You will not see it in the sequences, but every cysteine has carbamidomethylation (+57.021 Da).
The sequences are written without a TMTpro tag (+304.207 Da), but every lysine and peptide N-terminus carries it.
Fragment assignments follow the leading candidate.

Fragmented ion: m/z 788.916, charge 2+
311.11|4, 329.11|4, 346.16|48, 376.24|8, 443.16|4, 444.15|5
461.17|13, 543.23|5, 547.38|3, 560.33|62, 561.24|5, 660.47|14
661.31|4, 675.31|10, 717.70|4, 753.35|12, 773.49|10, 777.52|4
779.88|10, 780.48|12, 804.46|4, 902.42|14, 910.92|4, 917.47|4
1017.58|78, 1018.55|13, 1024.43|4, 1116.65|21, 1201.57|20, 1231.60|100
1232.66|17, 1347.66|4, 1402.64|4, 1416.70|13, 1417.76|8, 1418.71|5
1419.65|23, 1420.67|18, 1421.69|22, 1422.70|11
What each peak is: 346.16: y3 +GNR; 461.17: y4 +D; 560.33: y5 +V; 675.31: y6 +D; 804.46: y7 +E; 917.47: y8 +I; 1201.57: y12; 376.24: b1 +A; 547.38: b4 +GGG; 660.47: b5 +I; 773.49: b6 +I; 902.42: b7 +E; 1017.58: b8 +D; 1116.65: b9 +V; 1231.60: b10 +D; 1402.64: b12 +GN; 443.16: y4-H2O; 444.15: y4-NH3; 543.23: y5-NH3; 779.88: prec-H2O^2; 561.24: y5 isotope; 661.31: b5 isotope; 1018.55: b8 isotope; 1232.66: b10 isotope
Rank 1: AGGGIIEDVDGNR, 99%
Modified residues: only the fixed ones | Monoisotopic mass: 1575.8177 Da | Matched intensity: 76% | Bonds covered: 9 of 12 | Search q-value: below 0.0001 | Organism: Streptomyces formicae

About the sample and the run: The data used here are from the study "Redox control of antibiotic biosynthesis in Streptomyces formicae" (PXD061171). Organism: Streptomyces formicae. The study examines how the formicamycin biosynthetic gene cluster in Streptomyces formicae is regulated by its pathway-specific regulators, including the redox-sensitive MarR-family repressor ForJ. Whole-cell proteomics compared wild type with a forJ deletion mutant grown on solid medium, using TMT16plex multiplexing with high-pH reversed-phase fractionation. Sample details: material: whole-cell biomass; medium: SFM agar; time: 5 days growth. Protease used: trypsin. Instrument and fragmentation method: Orbitrap Eclipse, CID. MS2 resolution: low (0.5 m/z tolerance).